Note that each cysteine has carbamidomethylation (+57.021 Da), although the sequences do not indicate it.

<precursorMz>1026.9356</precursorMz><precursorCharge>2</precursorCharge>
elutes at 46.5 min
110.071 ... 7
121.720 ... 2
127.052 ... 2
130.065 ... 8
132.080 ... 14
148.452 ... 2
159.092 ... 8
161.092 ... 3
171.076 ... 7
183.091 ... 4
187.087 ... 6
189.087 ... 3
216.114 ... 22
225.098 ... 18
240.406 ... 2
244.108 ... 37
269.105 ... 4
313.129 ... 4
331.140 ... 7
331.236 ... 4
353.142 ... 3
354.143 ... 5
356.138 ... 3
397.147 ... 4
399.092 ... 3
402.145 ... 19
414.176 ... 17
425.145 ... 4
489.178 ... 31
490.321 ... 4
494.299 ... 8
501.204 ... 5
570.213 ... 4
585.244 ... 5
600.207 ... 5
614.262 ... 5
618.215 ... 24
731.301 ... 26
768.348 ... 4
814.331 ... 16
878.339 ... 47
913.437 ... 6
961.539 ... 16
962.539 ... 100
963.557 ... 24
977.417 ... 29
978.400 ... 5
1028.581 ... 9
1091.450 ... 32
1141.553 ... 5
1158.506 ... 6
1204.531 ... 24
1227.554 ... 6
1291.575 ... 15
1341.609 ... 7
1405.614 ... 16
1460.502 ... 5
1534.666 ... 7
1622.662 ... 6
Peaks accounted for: 110.071 [H immonium]; 159.092 [W immonium]; 161.092 [internal-ST-CO]; 171.076 [internal-ST-H2O]; 189.087 [internal-ST]; 216.114 [a2]; 225.098 [internal-SH]; 244.108 [b2]; 269.105 [internal-HM]; 313.129 [b3-H2O]; 331.140 [b3]; 354.143 [internal-ESH]; 356.138 [internal-SHM]; 402.145 [y3]; 414.176 [b4-H2O]; 489.178 [y4]; 501.204 [b5-H2O]; 600.207 [y5-H2O]; 618.215 [y5]; 731.301 [y6]; 878.339 [y7]; 977.417 [y8]; 1091.450 [y9]; 1158.506 [b11-NH3]; 1204.531 [y10]; 1291.575 [y11]; 1341.609 [y12-CH4SO]; 1405.614 [y12]; 1534.666 [y13]
Call: GWSTSENSLNVM(+15.99)LESHMD
Posterior probability: 99%
Close rivals: none found
Protein's organism: Homo sapiens
Measured neutral mass: 2051.857 Da

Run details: The biological material was derived from Homo sapiens. Dissociation method: HCD.